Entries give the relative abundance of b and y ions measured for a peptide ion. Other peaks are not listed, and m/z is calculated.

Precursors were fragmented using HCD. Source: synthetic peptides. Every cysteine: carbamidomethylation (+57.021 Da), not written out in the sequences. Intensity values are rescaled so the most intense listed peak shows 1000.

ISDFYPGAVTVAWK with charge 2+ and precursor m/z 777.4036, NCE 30
147.113  50 (y1); 201.123  90 (b2); 316.150  220 (b3); 333.192  40 (y2); 404.229  60 (y3)
463.219  80 (b4); 464.766  100 (y9^2); 503.298  40 (y4); 546.298  30 (y10^2); 604.345  80 (y5)
626.282  40 (b5); 703.414  30 (y6); 774.451  20 (y7); 831.472  70 (y8); 928.525  1000 (y9)
1091.588  140 (y10); 1238.657  30 (y11); 1353.684  50 (y12); 1440.716  30 (y13)

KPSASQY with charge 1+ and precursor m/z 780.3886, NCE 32
182.081  250 (y1); 310.140  1000 (y2); 384.224  893 (b4); 397.172  571 (y3); 471.256  768 (b5)
599.315  286 (b6)

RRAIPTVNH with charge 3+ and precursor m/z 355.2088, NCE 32
156.077  1000 (y1); 157.108  160 (b2^2); 192.627  120 (b3^2); 249.169  120 (b4^2); 270.120  130 (y2)
284.148  30 (y5^2); 297.695  80 (b5^2); 313.210  20 (b2); 348.219  510 (b6^2); 369.188  30 (y3)
397.753  170 (b7^2); 454.775  270 (b8^2); 470.236  50 (y4); 497.331  60 (b4); 567.289  50 (y5)
594.383  10 (b5); 695.431  50 (b6); 794.500  30 (b7)

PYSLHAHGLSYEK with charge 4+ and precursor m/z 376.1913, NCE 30
147.113  688 (y1); 220.113  31 (y3^2); 261.123  333 (b2); 263.629  31 (y4^2); 269.470  740 (b7^3)
276.155  583 (y2); 288.477  21 (b8^3); 299.653  94 (b5^2); 302.156  42 (y8^3); 320.171  73 (y5^2)
347.842  31 (y9^3); 348.155  365 (b3); 355.182  83 (b10^3); 403.701  385 (b7^2); 417.211  104 (y7^2)
432.212  844 (b8^2); 439.219  406 (y3); 452.730  31 (y8^2); 461.239  83 (b4); 468.902  31 (y12^3)
488.754  146 (b9^2); 521.259  250 (y9^2); 526.251  1000 (y4); 532.270  135 (b10^2); 577.801  42 (y10^2)
598.298  115 (b5); 621.317  208 (y11^2); 639.335  94 (y5); 669.336  177 (b6); 696.356  188 (y6)
833.415  135 (y7); 863.416  62 (b8); 904.452  146 (y8)

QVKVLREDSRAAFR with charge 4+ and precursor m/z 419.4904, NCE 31
175.119  107 (y1); 322.187  24 (y2); 354.201  1000 (y6^2); 393.224  24 (y3); 407.555  83 (y10^3)
411.714  24 (y7^2); 440.577  131 (y11^3); 464.262  60 (y4); 483.276  250 (y12^3); 500.948  24 (b13^3)
516.299  274 (y13^3); 528.296  24 (b9^2)

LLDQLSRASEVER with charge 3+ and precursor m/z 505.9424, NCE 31
175.119  60 (y1); 227.175  70 (b2); 403.230  20 (y3); 467.241  70 (y8^2); 523.783  90 (y9^2)
587.812  250 (y10^2); 619.305  20 (y5); 645.326  1000 (y11^2); 690.342  20 (y6); 701.868  370 (y12^2)

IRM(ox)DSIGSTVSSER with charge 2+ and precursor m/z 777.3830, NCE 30
175.119  830 (y1); 270.192  220 (b2); 478.226  170 (y4); 532.255  520 (b4); 577.294  140 (y5)
720.841  150 (y13^2); 732.371  230 (b6); 765.374  110 (y7); 822.395  470 (y8); 935.479  200 (y9)
1022.511  1000 (y10); 1076.541  140 (b10); 1137.538  240 (y11); 1284.574  160 (y12); 1379.647  130 (b13)

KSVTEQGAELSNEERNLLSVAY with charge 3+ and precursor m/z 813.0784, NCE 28
182.081  839 (y1); 253.118  1000 (y2); 352.187  65 (y3); 439.219  48 (y4); 465.730  81 (b9^2)
522.272  113 (b10^2); 565.788  97 (b11^2); 673.352  48 (b6); 687.331  145 (b13^2); 801.410  97 (b8)
829.903  113 (b15^2); 886.924  645 (b16^2); 930.453  210 (b9); 943.466  919 (b17^2); 1000.008  823 (b18^2)
1043.537  968 (b10); 1093.058  597 (b20^2); 1128.577  339 (b21^2)

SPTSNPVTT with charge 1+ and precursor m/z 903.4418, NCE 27
185.092  50 (b2); 221.113  110 (y2); 286.140  90 (b3); 320.182  20 (y3); 373.172  90 (b4)
417.234  890 (y4); 487.215  1000 (b5); 531.277  170 (y5); 584.267  210 (b6); 618.309  30 (y6)
683.336  580 (b7); 719.357  20 (y7); 784.384  330 (b8); 816.410  50 (y8)

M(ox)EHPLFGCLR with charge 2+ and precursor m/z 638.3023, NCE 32
175.119  40 (y1); 277.085  30 (b2); 414.144  200 (b3); 431.734  70 (y7^2); 500.263  190 (y8^2)
505.255  70 (y4); 624.281  20 (b5); 652.324  120 (y5); 765.408  90 (y6); 862.460  1000 (y7)
999.519  60 (y8); 1128.562  10 (y9)

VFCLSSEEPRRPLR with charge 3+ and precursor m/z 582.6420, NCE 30
175.119  30 (y1); 247.144  110 (b2); 385.256  20 (y3); 397.759  120 (y6^2); 407.175  90 (b3)
462.280  50 (y7^2); 526.802  10 (y8^2); 570.318  150 (y9^2); 613.834  350 (y10^2); 670.376  410 (y11^2)
750.391  1000 (y12^2); 823.925  310 (y13^2)

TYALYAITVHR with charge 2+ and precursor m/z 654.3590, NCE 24
175.119  125 (y1); 265.118  500 (b2); 312.178  125 (y2); 336.155  958 (b3); 411.246  125 (y3)
430.243  83 (y7^2); 449.239  333 (b4); 486.785  167 (y8^2); 512.294  375 (y4); 522.303  500 (y9^2)
603.835  83 (y10^2); 612.303  83 (b5); 625.378  417 (y5); 683.340  125 (b6); 696.415  792 (y6)
859.478  1000 (y7); 972.562  333 (y8); 1043.600  417 (y9)

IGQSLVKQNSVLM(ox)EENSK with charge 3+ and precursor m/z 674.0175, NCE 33
147.113  160 (y1); 171.113  310 (b2); 234.145  290 (y2); 299.171  350 (b3); 348.188  470 (y3)
377.158  30 (y6^2); 386.203  210 (b4); 433.700  150 (y7^2); 477.230  350 (y4); 484.780  40 (b9^2)
499.287  110 (b5); 528.296  100 (b10^2); 598.356  100 (b6); 606.273  570 (y5); 647.801  30 (y11^2)
711.848  280 (y12^2); 726.451  30 (b7); 753.308  700 (y6); 761.383  170 (y13^2); 817.925  50 (y14^2)
854.509  80 (b8); 861.441  160 (y15^2); 866.392  1000 (y7); 925.470  70 (y16^2); 937.470  50 (b17^2)
953.981  280 (y17^2); 965.461  200 (y8); 968.552  70 (b9); 1052.493  160 (y9); 1055.584  100 (b10)
1154.653  80 (b11); 1166.536  190 (y10); 1294.594  140 (y11); 1422.689  130 (y12)

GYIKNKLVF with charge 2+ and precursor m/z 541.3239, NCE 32
166.086  900 (y1); 221.092  1000 (b2); 265.155  890 (y2); 334.176  280 (b3); 352.708  40 (b6^2)
374.739  180 (y6^2); 378.239  30 (y3); 409.250  740 (b7^2); 431.281  440 (y7^2); 458.784  1000 (b8^2)
462.271  100 (b4); 506.334  100 (y4); 512.813  90 (y8^2); 576.314  210 (b5); 620.377  250 (y5)
704.409  410 (b6); 748.472  580 (y6); 817.493  580 (b7); 861.556  200 (y7); 916.561  140 (b8)